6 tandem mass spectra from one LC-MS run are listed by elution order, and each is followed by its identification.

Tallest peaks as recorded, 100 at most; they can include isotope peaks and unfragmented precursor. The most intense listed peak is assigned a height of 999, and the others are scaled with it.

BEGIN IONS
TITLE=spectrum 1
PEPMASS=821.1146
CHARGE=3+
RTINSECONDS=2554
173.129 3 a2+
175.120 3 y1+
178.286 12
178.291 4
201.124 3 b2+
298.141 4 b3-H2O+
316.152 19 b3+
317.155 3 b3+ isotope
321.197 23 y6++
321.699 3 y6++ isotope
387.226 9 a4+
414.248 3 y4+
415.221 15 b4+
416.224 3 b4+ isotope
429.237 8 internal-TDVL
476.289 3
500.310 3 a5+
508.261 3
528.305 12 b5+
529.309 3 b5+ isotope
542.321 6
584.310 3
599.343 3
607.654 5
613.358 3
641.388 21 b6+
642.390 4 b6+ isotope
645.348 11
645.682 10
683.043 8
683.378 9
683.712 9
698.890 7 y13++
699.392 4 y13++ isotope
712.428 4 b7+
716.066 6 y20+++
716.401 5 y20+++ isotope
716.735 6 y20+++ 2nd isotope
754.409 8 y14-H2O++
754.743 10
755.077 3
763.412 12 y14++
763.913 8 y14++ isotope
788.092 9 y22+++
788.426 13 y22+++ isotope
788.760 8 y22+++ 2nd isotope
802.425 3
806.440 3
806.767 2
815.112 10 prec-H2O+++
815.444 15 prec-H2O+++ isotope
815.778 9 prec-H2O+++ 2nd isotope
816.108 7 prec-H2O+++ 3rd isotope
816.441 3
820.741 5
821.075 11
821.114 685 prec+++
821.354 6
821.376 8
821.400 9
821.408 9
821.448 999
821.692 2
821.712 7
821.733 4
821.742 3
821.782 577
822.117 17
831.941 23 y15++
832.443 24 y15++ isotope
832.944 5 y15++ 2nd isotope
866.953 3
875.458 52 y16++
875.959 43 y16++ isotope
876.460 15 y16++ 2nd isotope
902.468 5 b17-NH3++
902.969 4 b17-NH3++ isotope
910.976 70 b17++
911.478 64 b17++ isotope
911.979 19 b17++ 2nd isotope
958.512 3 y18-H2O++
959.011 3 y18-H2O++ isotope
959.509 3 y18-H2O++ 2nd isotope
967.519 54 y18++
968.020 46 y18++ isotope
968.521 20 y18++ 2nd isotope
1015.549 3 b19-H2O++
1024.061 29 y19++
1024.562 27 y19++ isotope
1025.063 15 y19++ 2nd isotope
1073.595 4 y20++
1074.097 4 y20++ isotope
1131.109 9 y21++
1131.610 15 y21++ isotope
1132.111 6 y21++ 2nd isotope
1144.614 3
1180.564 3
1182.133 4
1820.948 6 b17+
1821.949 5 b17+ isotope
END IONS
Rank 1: VTDVLLASHENTAQIIDARPAAR (high)
Calculated monoisotopic mass: 2460.3085 Da; Protein's organism: Escherichia coli

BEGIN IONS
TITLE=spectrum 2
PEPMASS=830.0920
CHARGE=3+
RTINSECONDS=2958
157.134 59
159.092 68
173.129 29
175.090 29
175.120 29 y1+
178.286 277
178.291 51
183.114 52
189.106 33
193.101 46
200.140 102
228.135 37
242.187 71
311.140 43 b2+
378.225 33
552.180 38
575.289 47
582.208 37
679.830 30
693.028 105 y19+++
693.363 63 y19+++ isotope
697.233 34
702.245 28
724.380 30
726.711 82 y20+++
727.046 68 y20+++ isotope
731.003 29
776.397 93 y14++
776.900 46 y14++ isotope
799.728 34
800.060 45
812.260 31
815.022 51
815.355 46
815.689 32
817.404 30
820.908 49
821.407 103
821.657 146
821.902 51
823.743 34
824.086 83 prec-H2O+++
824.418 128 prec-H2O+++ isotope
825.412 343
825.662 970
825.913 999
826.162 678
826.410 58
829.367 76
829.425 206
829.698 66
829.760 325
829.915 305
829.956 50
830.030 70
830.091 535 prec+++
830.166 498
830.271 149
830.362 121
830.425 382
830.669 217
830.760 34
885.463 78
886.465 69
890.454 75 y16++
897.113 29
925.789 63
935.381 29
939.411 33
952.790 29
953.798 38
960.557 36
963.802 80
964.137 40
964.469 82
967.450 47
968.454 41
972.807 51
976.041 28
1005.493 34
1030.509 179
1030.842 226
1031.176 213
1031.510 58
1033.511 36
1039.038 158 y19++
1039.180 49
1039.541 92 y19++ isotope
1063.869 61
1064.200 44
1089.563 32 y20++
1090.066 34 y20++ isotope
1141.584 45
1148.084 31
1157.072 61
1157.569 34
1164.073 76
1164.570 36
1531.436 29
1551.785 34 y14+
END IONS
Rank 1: YFTPTVEVPIC(+57.02)GHATVAAHYVR (fairly high)
Calculated monoisotopic mass: 2487.2369 Da; Protein's organism: Escherichia coli

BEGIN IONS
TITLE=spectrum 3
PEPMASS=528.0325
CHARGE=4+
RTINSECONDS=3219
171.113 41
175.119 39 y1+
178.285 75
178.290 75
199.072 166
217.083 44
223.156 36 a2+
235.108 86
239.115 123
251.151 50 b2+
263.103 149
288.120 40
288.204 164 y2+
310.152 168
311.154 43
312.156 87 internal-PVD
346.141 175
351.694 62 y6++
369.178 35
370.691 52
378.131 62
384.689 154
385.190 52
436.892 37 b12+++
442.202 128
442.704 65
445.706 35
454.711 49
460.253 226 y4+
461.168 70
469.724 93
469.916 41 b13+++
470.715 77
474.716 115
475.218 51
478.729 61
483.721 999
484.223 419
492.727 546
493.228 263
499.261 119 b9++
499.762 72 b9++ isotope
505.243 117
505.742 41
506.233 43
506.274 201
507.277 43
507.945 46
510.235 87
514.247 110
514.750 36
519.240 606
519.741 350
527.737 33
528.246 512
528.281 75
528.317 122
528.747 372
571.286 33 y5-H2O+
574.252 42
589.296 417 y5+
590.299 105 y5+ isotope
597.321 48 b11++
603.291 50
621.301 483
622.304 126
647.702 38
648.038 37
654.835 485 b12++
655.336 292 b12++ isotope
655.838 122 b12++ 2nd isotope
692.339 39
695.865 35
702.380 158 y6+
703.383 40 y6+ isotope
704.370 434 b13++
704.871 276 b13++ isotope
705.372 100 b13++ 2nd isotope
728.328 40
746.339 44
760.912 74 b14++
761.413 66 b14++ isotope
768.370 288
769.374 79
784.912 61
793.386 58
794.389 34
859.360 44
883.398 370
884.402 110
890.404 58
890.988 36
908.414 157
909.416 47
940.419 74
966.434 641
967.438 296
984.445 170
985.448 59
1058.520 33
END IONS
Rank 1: HIDAYKAPTPVDVIEGDIR (high)
Calculated monoisotopic mass: 2108.0902 Da; Protein's organism: Escherichia coli

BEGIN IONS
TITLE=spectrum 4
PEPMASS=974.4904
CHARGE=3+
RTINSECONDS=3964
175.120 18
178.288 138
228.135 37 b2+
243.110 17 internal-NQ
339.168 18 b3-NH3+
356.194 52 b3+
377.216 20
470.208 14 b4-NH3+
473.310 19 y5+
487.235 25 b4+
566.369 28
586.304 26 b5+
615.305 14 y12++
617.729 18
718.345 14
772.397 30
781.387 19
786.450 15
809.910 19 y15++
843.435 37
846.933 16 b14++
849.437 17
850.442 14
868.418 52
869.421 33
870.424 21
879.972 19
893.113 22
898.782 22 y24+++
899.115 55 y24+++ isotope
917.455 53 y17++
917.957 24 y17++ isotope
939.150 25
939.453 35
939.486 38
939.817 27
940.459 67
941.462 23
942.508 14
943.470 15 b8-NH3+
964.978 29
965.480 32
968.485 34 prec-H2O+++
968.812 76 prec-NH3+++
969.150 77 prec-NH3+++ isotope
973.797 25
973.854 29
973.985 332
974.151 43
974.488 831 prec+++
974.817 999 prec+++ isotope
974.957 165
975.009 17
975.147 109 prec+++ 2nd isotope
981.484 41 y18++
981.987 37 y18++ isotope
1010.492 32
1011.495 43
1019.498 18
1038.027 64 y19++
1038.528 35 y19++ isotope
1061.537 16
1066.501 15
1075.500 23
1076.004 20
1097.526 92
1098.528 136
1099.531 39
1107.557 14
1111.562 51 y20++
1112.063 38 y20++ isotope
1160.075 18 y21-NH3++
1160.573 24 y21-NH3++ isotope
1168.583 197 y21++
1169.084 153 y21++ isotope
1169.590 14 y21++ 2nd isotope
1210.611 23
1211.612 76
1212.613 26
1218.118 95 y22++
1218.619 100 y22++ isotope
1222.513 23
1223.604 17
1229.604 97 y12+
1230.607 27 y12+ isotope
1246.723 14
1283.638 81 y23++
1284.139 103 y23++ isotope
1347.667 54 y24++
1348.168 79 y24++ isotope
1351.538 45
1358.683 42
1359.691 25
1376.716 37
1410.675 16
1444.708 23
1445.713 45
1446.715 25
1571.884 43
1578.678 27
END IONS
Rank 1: LNQMVNFLQSQFNKPSAEEQDAAALK (high)
Calculated monoisotopic mass: 2920.4389 Da; Protein's organism: Escherichia coli
Likely also present: DC(+57.02)GC(+57.02)KPC(+57.02)IC(+57.02)TVPEVSSVFIFPPKPK (3+), giving y5+ 566.369, y11+ 1246.723, b11+ 1351.538, y14+ 1571.884

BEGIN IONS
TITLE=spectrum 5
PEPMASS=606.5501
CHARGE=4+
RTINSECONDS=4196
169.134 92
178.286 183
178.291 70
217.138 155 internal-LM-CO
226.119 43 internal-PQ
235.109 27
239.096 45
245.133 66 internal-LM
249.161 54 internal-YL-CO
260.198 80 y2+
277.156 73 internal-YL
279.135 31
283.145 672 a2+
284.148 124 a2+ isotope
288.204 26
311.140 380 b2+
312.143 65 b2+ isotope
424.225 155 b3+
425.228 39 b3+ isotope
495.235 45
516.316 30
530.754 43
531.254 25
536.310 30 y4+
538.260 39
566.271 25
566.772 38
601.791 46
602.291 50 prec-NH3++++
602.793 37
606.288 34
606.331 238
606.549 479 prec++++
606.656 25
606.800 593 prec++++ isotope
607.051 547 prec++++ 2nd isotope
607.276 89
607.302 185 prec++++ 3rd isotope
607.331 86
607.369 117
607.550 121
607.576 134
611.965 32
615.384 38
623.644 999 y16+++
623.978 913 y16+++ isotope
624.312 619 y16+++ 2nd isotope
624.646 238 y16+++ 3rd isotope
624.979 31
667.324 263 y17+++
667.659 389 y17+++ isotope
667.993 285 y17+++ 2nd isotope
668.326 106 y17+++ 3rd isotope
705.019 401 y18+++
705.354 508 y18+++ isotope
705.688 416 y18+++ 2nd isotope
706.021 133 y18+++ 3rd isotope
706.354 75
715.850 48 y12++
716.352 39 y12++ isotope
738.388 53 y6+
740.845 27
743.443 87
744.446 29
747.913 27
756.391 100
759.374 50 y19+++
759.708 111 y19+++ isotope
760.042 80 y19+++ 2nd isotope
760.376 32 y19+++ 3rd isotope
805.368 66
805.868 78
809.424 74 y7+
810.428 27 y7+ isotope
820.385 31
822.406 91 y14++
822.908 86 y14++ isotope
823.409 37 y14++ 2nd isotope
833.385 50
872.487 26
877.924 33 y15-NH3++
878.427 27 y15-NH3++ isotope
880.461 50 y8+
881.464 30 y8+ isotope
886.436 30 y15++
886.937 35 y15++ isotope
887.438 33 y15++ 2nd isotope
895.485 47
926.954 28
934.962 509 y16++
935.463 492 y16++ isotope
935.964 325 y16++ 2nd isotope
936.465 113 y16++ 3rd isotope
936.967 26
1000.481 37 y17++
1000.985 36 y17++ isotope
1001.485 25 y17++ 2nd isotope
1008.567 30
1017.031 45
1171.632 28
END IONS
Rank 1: FYLMPQNVHFEHAAAMFELK (high)
Calculated monoisotopic mass: 2422.1602 Da; Protein's organism: Escherichia coli

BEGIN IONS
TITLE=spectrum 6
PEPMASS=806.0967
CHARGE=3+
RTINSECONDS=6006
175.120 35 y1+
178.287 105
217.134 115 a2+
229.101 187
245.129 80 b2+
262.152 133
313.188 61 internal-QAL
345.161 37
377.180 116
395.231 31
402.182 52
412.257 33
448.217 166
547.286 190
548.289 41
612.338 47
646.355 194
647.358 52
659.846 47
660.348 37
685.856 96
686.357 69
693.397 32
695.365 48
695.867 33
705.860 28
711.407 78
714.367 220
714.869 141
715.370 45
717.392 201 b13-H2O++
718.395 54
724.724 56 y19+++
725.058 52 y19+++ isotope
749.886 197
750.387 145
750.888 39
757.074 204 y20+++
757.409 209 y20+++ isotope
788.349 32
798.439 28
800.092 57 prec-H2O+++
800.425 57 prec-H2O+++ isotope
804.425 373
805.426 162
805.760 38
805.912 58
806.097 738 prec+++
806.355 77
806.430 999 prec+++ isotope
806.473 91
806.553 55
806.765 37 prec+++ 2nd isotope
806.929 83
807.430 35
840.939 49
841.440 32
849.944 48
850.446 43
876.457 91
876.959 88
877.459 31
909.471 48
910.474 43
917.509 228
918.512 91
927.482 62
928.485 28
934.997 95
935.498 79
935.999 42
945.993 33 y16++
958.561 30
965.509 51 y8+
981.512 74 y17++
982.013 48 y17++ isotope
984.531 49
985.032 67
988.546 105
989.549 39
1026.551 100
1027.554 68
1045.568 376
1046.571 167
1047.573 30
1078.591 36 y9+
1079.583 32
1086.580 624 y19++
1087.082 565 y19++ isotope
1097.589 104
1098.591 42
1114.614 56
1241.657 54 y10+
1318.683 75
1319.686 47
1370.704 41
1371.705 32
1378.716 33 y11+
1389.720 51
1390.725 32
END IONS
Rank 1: FPPLAAEQALHYLSQLIEGYR (high)
Calculated monoisotopic mass: 2415.2587 Da; Protein's organism: Escherichia coli

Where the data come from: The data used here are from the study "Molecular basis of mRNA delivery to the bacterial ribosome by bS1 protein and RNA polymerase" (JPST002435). Sample organism: Escherichia coli. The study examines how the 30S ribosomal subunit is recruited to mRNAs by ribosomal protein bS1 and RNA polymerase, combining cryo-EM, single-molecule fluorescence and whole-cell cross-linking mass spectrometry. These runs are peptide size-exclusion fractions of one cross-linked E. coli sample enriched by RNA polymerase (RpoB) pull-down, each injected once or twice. Recorded for this sample: fraction: peptide SEC fraction 8. Proteins were cut into peptides with trypsin. Instrument: Orbitrap Fusion Lumos (fragmentation by HCD).